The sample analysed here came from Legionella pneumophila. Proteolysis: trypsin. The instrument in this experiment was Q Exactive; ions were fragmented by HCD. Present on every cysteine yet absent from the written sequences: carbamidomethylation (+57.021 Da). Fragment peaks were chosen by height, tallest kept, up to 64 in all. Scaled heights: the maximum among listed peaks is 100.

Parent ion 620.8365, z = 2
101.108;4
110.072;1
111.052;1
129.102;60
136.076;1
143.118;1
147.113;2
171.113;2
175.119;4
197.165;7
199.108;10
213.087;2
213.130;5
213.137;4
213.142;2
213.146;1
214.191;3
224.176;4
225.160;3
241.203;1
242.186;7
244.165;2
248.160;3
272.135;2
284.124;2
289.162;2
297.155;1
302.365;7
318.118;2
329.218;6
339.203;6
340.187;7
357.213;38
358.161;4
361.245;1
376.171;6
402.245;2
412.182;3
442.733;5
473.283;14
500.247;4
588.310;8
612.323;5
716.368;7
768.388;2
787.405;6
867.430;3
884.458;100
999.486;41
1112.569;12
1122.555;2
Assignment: KIDPAQDAINR
Confidence in the match: 99%
Alternative assignments: -
Monoisotopic mass: 1239.6571 Da | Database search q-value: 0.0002 | Observed mass: 1239.658 Da | Order taken from the database: none
Annotation: 101.108 a1, 175.119 y1, 213.087 internal DP, 214.191 a2, 224.176 b2-H2O, 225.160 b2-NH3, 242.186 b2, 272.135 y2-NH3, 284.124 internal DPA, 289.162 y2, 297.155 internal PAQ, 329.218 a3, 339.203 b3-H2O, 340.187 b3-NH3, 357.213 b3, 402.245 y3, 412.182 internal DPAQ, 442.733 y8++, 473.283 y4, 500.247 y9++, 588.310 y5, 612.323 precursor-NH3++, 716.368 y6, 768.388 b7, 787.405 y7, 867.430 y8-NH3, 884.458 y8, 999.486 y9, 1112.569 y10